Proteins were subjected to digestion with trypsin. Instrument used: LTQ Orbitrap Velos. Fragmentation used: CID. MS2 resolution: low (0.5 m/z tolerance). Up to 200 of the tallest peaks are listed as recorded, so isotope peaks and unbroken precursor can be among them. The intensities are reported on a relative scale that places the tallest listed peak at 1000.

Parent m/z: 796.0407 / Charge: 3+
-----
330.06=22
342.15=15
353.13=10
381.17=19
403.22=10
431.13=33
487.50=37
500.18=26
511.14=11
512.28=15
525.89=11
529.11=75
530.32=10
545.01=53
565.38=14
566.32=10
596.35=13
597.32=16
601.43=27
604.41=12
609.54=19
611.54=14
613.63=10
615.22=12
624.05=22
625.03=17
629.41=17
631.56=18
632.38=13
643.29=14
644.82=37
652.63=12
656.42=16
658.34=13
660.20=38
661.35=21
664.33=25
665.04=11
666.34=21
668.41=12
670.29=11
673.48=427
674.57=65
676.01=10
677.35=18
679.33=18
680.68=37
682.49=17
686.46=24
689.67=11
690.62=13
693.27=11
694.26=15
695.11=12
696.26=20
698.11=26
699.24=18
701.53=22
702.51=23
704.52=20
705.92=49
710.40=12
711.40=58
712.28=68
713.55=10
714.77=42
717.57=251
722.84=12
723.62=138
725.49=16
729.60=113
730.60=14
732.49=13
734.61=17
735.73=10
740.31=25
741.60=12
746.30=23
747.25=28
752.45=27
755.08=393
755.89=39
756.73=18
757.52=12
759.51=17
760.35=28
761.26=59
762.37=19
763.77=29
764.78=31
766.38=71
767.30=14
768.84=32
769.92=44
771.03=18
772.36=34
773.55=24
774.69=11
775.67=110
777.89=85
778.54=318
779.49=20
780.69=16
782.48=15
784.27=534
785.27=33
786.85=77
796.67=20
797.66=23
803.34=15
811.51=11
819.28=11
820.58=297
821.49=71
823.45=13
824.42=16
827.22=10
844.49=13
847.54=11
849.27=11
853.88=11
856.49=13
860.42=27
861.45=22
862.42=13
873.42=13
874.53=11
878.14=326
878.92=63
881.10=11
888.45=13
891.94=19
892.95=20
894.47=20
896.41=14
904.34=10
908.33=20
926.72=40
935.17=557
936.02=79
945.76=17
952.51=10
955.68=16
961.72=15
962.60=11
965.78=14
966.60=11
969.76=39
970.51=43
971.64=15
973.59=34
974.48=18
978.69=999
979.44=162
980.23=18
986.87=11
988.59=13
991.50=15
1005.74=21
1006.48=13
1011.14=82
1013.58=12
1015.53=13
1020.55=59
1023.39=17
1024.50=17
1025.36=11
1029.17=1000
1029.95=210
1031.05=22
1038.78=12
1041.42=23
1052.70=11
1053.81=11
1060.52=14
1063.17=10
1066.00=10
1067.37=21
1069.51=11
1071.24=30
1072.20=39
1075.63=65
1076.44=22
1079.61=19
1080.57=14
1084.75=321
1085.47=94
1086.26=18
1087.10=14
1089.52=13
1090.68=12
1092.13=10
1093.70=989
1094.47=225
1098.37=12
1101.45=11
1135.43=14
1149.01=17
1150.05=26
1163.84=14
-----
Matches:
1) AEETSNDMYGSIDLVTDKLER (99%)
Mods: none; Elemental formula: C99H160N26O40S; Monoisotopic mass: 2385.1006 Da; Error: -0.1 ppm; Explained intensity: 50%; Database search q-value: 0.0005; Observed mass: 2385.100 Da; Order taken from the database: A1-E2, G10-D13, L14-R21
Fragment matches: b3 at 330.06; b4 at 431.13; y12²⁺ at 673.48; y19-H2O³⁺ at 723.62; y19³⁺ at 729.60; b7 at 747.25; y13²⁺ at 755.08; y14²⁺ at 820.58; y15²⁺ at 878.14; y16²⁺ at 935.17; y8 at 973.59; y8+i at 974.48; y17²⁺ at 978.69; y18²⁺ at 1029.17; b9 at 1041.42; y19-H2O²⁺ at 1084.75; y19²⁺ at 1093.70